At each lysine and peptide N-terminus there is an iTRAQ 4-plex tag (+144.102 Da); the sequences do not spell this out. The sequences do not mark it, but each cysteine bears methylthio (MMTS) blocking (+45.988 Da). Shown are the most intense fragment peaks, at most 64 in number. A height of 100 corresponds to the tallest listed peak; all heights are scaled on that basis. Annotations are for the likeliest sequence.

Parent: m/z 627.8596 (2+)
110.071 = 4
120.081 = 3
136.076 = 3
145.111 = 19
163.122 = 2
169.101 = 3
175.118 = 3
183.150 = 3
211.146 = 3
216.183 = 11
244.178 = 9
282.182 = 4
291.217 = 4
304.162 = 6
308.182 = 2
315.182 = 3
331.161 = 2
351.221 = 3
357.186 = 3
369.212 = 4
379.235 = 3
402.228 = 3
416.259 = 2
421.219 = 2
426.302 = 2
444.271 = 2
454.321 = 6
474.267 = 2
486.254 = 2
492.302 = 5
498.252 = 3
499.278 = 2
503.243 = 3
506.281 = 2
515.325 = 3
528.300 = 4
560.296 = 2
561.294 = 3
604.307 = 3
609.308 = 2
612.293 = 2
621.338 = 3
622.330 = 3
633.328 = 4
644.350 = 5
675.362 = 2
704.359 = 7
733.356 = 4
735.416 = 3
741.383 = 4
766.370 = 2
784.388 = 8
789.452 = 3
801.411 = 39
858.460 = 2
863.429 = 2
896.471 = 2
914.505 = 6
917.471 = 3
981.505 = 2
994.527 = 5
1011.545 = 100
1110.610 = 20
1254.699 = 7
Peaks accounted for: 1011.545 [y9], 801.411 [y7], 145.111 [tag ion], 216.183 [a1], 244.178 [b1], 784.388 [y7-NH3], 704.359 [y6], 304.162 [y2], 454.321 [b3], 914.505 [y8], 994.527 [y9-NH3], 369.212 [int PALS], 282.182 [int LPA], 633.328 [y5], 175.118 [y1], 379.235 [int PLPA], 211.146 [int PL], 183.150 [int PL-CO], 506.281 [y9 2+], 896.471 [y8-H2O]
Candidate: VPLPALSEER - 0.99
Calculated monoisotopic mass: 1253.7101 Da
Precursor mass error: -4.4 ppm
Bonds covered: 7 of 9
Taxon: Acidithiobacillus ferrooxidans

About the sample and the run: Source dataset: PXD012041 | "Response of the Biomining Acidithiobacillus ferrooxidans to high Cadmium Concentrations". The sample was sourced from Acidithiobacillus ferrooxidans ATCC 53993. Recorded for this sample: strain: ATCC 53993; material: cells; itraq mix: control (114), adapted to 100 mM CdSO4 (115), 60 min shock in 75 mM CdSO4 (116). Digestion was done with trypsin. Acquisition instrument: TripleTOF 5600.